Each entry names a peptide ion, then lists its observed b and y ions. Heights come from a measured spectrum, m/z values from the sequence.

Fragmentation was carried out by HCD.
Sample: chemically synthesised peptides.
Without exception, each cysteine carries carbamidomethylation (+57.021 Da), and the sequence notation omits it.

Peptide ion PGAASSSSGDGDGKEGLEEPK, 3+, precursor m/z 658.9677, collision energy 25
155.081 29 b2
226.119 29 b3
244.166 57 y2
297.156 28 b4
384.188 29 b5
493.761 56 y9++
551.275 8 y10++
579.786 69 y11++
645.284 10 b8
665.810 10 y13++
672.356 13 y6
709.326 26 y14++
752.842 43 y15++
796.358 100 y16++
801.399 25 y7
817.332 23 b10
839.874 63 y17++
866.369 57 b19++
875.392 48 y18++
910.911 32 y19++
939.422 61 y20++
989.381 33 b12

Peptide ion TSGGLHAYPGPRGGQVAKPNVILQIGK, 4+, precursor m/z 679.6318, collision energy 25
147.113 21 y1
189.087 9 b2
204.134 43 y2
303.130 15 b4
317.218 20 y3
416.214 12 b5
445.277 6 y4
491.308 100 y9++
553.273 20 b6
555.356 10 y10++
558.361 12 y5
611.324 15 b19+++
624.310 23 b7
643.718 18 y19+++
649.338 14 b20+++
671.445 11 y6
682.361 20 b21+++
698.072 26 y20+++
718.855 23 b15++
720.055 21 b22+++
721.751 46 y21+++
757.750 11 b23+++
767.438 76 y22+++
770.513 12 y7
787.373 26 b8
800.436 23 b24+++
803.908 91 b17++
805.132 5 y23+++
838.131 18 b25+++
843.147 15 y25+++
867.955 68 b18++
941.448 7 b10
981.609 49 y9

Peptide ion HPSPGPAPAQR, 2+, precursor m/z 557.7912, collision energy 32
235.119 100 b2
320.182 5 y6++
322.151 10 b3
397.219 55 y8++
440.735 7 y9++
471.267 5 y4
489.262 20 y10++
639.357 6 y6
696.379 10 y7
793.432 45 y8
880.464 48 y9
977.516 18 y10

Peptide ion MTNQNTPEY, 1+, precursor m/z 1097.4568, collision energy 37
182.081 10 y1
233.095 68 b2
311.124 14 y2
347.138 42 b3
408.177 100 y3
475.197 31 b4
509.224 10 y4
589.240 8 b5

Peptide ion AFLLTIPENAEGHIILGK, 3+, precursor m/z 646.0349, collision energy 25
147.113 1 y1
204.134 2 y2
219.113 21 b2
317.218 2 y3
332.197 22 b3
430.302 1 y4
445.281 4 b4
526.298 1 y10++
546.329 3 b5
590.820 1 y11++
639.346 100 y12++
659.413 1 b6
695.888 24 y13++
737.467 1 y7
746.412 39 y14++
802.954 34 y15++
859.496 21 y16++
866.509 1 y8
937.547 1 y9
1051.589 2 y10
1180.632 1 y11
1277.685 11 y12

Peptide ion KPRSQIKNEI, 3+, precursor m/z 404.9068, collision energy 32
132.102 27 y1
299.177 4 b5++
355.719 11 b6++
375.187 7 y3
419.767 11 b7++
476.788 10 b8++
503.282 20 y4
541.309 9 b9++
542.809 100 y9++
597.347 5 b5
710.431 93 b6
838.526 5 b7

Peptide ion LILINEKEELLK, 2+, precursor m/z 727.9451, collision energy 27
147.113 16 y1
227.175 59 b2
260.197 10 y2
340.259 44 b3
373.281 4 y3
453.344 5 b4
501.777 8 y8++
502.324 3 y4
541.808 2 b9++
558.319 27 y9++
567.386 1 b5
598.350 3 b10++
614.861 100 y10++
631.366 7 y5
671.403 18 y11++
696.429 2 b6
759.461 9 y6
824.524 1 b7
888.504 10 y7
953.567 3 b8
1002.547 47 y8
1082.609 13 b9
1115.631 31 y9
1195.693 10 b10
1228.715 39 y10
1308.777 5 b11
1341.799 1 y11

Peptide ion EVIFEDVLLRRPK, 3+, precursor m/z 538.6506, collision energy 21
147.113 1 y1
229.118 12 b2
244.166 1 y2
278.688 1 y4++
335.230 1 y5++
342.202 2 b3
391.772 1 y6++
441.306 4 y7++
489.271 1 b4
498.819 11 y8++
563.341 40 y9++
636.875 100 y10++
693.417 59 y11++
742.951 1 y12++

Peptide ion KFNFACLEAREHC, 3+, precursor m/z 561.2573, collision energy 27
179.048 100 y1
276.171 8 b2
304.663 3 b5++
316.107 9 y2
336.648 22 y5++
384.679 3 b6++
390.214 3 b3
401.169 4 y6++
445.150 2 y3
457.711 4 y7++
505.742 1 b8++
537.282 4 b4
537.726 11 y8++
541.260 1 b9++
573.245 18 y9++
601.251 7 y4
608.319 9 b5
619.311 3 b10++
646.779 22 y10++
672.288 18 y5
683.832 11 b11++
703.801 63 y11++
752.362 45 b12++
768.350 12 b6
777.335 85 y12++
801.331 18 y6
881.434 3 b7
914.415 8 y7
1010.476 4 b8
1074.446 7 y8
1145.483 5 y9
1292.551 1 y10

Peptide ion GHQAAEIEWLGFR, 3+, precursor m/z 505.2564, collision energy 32
175.119 19 y1
195.088 10 b2
246.650 2 y4++
297.635 1 b6++
322.187 6 y2
323.146 13 b3
339.690 2 y5++
354.177 2 b7++
379.209 100 y3
394.183 14 b4
418.698 1 b8++
465.220 18 b5
492.293 60 y4
511.738 1 b9++
594.263 58 b6
678.372 62 y5
707.347 22 b7
807.415 19 y6
836.390 29 b8
920.499 2 y7
1022.469 6 b9
1049.542 1 y8
1191.616 1 y10